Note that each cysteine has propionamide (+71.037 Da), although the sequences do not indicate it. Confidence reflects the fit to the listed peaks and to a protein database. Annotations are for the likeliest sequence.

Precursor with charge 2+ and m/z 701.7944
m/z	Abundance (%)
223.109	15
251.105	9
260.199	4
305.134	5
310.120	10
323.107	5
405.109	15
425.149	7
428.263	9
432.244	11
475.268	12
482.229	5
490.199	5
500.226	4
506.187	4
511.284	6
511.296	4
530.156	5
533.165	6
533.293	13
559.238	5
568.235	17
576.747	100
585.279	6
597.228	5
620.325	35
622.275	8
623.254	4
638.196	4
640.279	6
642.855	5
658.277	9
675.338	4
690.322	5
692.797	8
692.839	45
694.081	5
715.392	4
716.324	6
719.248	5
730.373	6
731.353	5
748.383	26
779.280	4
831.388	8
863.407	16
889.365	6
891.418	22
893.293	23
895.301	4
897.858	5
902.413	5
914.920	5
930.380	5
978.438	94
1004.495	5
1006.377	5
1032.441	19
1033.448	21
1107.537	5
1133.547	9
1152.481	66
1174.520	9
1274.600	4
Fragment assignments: 223.109 [a_2], 251.105 [b_2], 260.199 [y_2], 405.109 [internal CN[Deamidated]D], 425.149 [b_3], 432.244 [y_4], 533.165 [internal CN[Deamidated]DQ], 533.293 [y_5], 568.235 [y_10-NH3++], 576.747 [y_10++], 620.325 [y_6], 658.277 [y_11++], 730.373 [y_7-H2O], 731.353 [y_7-NH3], 748.383 [y_7], 863.407 [y_8], 978.438 [y_9], 1152.481 [y_10]
Possible sequences:
* SYCN[Deamidated]DQSTGDIK | almost certain
Mods: deamidation on N4
Elemental formula: C56H87N15O25S
Theoretical neutral mass: 1401.5718 Da
Error: +1.7 ppm
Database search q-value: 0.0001
Protein: Hypoxanthine-guanine phosphoribosyltransferase (HPRT1, P00492)
Protein positions: 104-115
Precursor neutral mass: 1401.574 Da

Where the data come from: Taxonomy: Homo sapiens. The peptides result from digestion with trypsin. MS instrument: timsTOF Pro.